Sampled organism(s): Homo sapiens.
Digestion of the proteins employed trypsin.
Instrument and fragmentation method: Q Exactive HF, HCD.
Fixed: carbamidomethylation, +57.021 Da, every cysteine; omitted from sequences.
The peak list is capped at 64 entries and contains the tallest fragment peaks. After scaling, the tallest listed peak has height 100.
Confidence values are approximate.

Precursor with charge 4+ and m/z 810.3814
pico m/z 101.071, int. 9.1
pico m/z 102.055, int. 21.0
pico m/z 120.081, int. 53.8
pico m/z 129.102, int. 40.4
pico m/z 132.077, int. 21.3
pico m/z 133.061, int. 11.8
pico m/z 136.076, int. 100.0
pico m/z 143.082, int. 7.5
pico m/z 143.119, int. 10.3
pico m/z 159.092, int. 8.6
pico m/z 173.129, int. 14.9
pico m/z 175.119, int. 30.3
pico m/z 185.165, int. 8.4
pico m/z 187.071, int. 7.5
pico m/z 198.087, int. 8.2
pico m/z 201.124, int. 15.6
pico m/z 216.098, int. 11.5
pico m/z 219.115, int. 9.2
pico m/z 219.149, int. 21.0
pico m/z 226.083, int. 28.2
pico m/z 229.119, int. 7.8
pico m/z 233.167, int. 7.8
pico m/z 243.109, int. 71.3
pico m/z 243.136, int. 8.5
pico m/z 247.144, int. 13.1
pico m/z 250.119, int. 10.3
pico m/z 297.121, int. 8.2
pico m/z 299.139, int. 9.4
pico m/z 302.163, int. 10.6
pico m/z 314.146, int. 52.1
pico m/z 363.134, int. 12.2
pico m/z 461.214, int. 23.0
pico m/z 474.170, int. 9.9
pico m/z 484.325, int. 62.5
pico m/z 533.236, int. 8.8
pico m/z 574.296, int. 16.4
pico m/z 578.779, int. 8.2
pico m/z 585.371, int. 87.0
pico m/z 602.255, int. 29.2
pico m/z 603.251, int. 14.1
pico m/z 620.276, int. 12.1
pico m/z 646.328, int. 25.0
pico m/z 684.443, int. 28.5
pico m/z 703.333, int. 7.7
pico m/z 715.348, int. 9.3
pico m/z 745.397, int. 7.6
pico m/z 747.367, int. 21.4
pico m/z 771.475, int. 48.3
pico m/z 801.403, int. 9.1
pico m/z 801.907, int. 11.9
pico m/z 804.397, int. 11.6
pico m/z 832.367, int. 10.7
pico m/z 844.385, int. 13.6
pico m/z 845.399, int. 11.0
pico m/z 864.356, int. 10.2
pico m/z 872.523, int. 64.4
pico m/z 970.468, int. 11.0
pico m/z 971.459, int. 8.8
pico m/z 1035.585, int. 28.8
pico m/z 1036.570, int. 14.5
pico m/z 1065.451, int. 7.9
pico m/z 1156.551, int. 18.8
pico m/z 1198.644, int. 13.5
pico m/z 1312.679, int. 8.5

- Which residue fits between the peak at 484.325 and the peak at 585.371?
  The gap comes to 101.046. The residue that fits is threonine (T), residue mass 101.048.

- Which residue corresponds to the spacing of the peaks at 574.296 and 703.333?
  Observed 129.037, residue mass 129.043, matched to glutamate (E).

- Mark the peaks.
  175.119 y1 +R, 484.325 y4 +PVL, 585.371 y5 +T, 684.443 y6 +V, 771.475 y7 +S, 872.523 y8 +T, 1035.585 y9 +Y, 1198.644 y10 +Y, 1312.679 y11 +N, 243.109 b2 +NQ, 314.146 b3 +A, 461.214 b4 +F, 574.296 b5 +I, 703.333 b6 +E, 226.083 b2-NH3, 297.121 b3-NH3, 832.367 b7-H2O, 143.082 internal AA, 173.129 internal VT-CO, 198.087 internal NT-H2O, 201.124 internal VT, 216.098 internal NT, 219.115 internal AF, 243.136 internal IE, 363.134 internal M(+15.99)NT, 101.071 Imm-Q, 102.055 Imm-E, 120.081 Imm-F, 136.076 Imm-Y

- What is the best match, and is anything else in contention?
  NQAFIEM(+15.99)NTEEAANTM(+15.99)VNYYTSVTPVLR
Chance of being right: 99%

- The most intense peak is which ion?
  m/z 136.076, ion Imm-Y, the immonium ion of tyrosine.